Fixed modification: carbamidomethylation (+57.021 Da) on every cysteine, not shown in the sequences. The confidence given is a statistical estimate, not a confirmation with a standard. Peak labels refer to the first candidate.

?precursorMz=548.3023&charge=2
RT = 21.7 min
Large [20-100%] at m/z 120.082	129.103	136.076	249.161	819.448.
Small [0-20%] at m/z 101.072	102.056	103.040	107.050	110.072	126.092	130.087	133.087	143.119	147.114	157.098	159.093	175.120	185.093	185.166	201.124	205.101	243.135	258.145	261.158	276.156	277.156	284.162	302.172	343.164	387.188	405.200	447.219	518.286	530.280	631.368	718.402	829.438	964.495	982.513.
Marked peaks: [(147.114, "y1 +K"), (276.156, "y2 +E"), (405.200, "y3 +E"), (518.286, "y4 +L"), (631.368, "y5 +L"), (718.402, "y6 +S"), (819.448, "y7 +T"), (982.513, "y8 +Y"), (277.156, "b2 +LY"), (129.103, "y1-H2O"), (130.087, "y1-NH3"), (258.145, "y2-H2O"), (387.188, "y3-H2O"), (964.495, "y8-H2O"), (249.161, "a2"), (201.124, "int SL"), (243.135, "int LE"), (284.162, "int TSL-H2O"), (302.172, "int TSL"), (102.056, "imm E"), (136.076, "imm Y")]
Ranking:
1) LYTSLLEEK - 99%
Precursor mass error: +3.7 ppm | Backbone bonds with an ion: 8 of 8 | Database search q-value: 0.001 | Measured neutral mass: 1094.590 Da

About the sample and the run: Material from Zea mays was analysed. Experimental condition: strain: Qingnong-11; material: young leaves; time: four-leaf stage; setting: greenhouse, 25 °C; extract: anti-malonyllysine antibody enrichment of tryptic peptides. Proteolytic enzyme: trypsin. Instrument: Q Exactive Plus, HCD.